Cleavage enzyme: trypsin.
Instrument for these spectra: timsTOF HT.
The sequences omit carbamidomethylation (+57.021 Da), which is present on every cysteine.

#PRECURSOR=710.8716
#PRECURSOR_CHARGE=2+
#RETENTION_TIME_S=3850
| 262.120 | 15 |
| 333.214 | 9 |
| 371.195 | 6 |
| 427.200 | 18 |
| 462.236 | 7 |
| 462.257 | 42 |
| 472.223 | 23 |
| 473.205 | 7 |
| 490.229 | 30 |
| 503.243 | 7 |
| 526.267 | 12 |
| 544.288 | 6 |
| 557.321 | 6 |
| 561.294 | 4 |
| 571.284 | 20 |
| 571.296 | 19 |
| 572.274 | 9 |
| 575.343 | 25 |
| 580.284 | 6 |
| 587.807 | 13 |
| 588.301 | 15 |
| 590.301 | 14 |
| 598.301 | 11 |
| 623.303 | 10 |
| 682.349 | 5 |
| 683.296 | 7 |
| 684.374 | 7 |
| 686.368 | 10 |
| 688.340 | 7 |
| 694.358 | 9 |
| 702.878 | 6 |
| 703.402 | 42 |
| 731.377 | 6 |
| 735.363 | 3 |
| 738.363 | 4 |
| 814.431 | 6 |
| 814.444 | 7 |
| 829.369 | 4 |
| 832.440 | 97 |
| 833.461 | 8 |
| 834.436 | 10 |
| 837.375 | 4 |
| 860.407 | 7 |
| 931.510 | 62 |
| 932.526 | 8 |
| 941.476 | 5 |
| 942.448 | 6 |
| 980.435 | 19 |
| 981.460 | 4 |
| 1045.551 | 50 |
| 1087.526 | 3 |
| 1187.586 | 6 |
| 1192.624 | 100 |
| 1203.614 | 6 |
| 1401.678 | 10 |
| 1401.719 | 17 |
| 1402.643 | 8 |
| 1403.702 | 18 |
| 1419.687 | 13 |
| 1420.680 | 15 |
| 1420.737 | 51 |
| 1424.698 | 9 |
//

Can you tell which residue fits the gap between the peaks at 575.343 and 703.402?
The spacing comes out at 128.059. That corresponds to glutamine (Q), residue mass 128.059.

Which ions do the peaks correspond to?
{"int(FN)": 262.12, "y3": 333.21, "int(EQI)": 371.20, "a4": 462.24, "y4": 462.26, "b4-H2O": 472.22, "b4-NH3": 473.21, "b4": 490.23, "y5-H2O": 557.32, "b5-H2O": 571.28, "b5-NH3": 572.27, "y5": 575.34, "y10-H2O++": 587.81, "y10-NH3++": 588.30, "y6-NH3": 686.37, "y6": 703.40, "y7-H2O": 814.43, "b7-NH3": 829.37, "y7": 832.44, "y8": 931.51, "b8-H2O": 941.48, "b8-NH3": 942.45, "y9": 1045.55, "b10": 1187.59, "y10": 1192.62, "prec": 1420.74}

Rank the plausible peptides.
1. EVFNVEQIEVSK [99%]

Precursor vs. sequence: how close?
+2.9 ppm, based on a calculated m/z of 710.8696.

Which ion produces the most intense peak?
Ion: y10. m/z: 1192.624. Corresponds to the last 10 residues (FNVEQIEVSK), charge 1+.

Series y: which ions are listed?
y3, y4, y5, y6, y7, y8, y9 and y10.

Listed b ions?
b4 and b10.